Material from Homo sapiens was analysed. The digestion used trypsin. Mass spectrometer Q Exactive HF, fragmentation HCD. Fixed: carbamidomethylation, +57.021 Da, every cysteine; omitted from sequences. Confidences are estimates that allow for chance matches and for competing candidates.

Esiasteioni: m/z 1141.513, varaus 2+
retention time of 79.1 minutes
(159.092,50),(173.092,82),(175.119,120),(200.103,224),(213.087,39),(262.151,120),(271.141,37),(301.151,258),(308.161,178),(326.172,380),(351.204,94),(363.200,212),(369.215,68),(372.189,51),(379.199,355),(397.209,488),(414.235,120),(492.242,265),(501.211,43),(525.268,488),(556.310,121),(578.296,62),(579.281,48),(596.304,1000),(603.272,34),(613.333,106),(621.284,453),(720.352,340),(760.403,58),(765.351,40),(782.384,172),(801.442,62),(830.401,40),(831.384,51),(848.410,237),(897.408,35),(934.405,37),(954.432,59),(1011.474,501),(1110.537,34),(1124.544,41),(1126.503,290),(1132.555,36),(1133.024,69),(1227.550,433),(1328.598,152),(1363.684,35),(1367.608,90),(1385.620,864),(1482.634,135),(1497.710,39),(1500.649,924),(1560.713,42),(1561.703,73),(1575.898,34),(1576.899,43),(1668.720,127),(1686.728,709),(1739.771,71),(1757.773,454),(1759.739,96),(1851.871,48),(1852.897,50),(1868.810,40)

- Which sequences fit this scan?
  [Gln->pyro-Glu]-QITAQAWDGTTDYQVEETSR (almost certain)

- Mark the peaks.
  175.119 y1 +R, 262.151 y2 +S, 363.200 y3 +T, 492.242 y4 +E, 621.284 y5 +E, 720.352 y6 +V, 848.410 y7 +Q, 1011.474 y8 +Y, 1126.503 y9 +D, 1227.550 y10 +T, 1328.598 y11 +T, 1385.620 y12 +G, 1500.649 y13 +D, 1686.728 y14 +W, 1757.773 y15 +A, 326.172 b3 +[Gln->pyro-Glu]-QIT, 397.209 b4 +A, 525.268 b5 +Q, 596.304 b6 +A, 782.384 b7 +W, 897.408 b8 +D, 954.432 b9 +G, 603.272 y5-H2O, 830.401 y7-H2O, 831.384 y7-NH3, 1367.608 y12-H2O, 1482.634 y13-H2O, 1668.720 y14-H2O, 1868.810 y16-NH3, 934.405 y16-H2O++, 308.161 b3-H2O, 379.199 b4-H2O, 578.296 b6-H2O, 579.281 b6-NH3, 765.351 b7-NH3, 369.215 a4, 173.092 internal TA, 200.103 internal AQ, 271.141 internal AQA, 301.151 internal TAQ, 372.189 internal TAQA, 414.235 internal ITAQ, 501.211 internal QAWD, 159.092 imm(W)

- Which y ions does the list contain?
  y1, y2, y3, y4, y5, y6, y7, y8, y9, y10, y11, y12, y13, y14 and y15.